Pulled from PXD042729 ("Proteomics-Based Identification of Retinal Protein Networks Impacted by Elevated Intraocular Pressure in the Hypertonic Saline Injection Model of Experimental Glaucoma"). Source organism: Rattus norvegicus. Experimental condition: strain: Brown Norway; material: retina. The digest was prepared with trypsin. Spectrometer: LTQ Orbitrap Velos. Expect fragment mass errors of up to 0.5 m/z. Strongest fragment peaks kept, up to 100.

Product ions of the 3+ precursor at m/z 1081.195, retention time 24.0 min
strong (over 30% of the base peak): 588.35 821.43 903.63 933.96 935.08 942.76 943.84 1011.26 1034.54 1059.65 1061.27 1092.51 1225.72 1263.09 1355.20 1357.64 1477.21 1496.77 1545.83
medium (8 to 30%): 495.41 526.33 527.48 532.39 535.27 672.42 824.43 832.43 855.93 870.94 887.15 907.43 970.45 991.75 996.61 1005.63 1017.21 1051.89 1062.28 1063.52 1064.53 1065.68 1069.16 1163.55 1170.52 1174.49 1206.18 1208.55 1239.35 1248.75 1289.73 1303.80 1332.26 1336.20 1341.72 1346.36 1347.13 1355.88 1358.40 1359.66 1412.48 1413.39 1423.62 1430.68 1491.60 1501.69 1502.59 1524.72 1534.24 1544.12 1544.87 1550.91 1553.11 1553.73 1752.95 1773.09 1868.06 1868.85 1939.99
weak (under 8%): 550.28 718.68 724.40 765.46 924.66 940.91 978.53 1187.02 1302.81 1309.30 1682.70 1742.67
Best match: HGGPADEERHVGDLGNVAAGKDGVANVSIEDR
Match confidence: 99%
Modifications: none
Elemental formula: C133H213N45O50
Calculated monoisotopic mass: 3240.5508 Da
Share of listed intensity explained: 42%
Backbone bonds with an ion: 19 of 31
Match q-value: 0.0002
Neutral mass: 3240.563 Da
Residues the ladder does not order: G3-D6, E8-D13, L14-N16, G23-V24, V27-S28
Annotation:
532.39,y(4)
535.27,b(6)
718.68,y(6)
821.43,b(16)++
832.43,y(7)
870.94,b(17)++
903.63,y(8)
970.45,b(20)++
991.75,y(20)-H2O++ or y(29)-H2O+++
1034.54,b(21)++
1059.65,y(10)
1092.51,b(22)++
1170.52,b(24)++
1174.49,y(11)
1263.09,b(26)++
1289.73,y(25)++
1302.81,y(12)
1341.72,y(13)-H2O
1355.88,b(28)++
1357.64,b(13)
1359.66,y(13)
1412.48,b(29)++
1430.68,y(14)
1477.21,b(30)++
1501.69,y(15)
1502.59,y(15) iso1
1524.72,y(30)++
1534.24,b(31)++
1553.11,y(31)++
1939.99,b(20)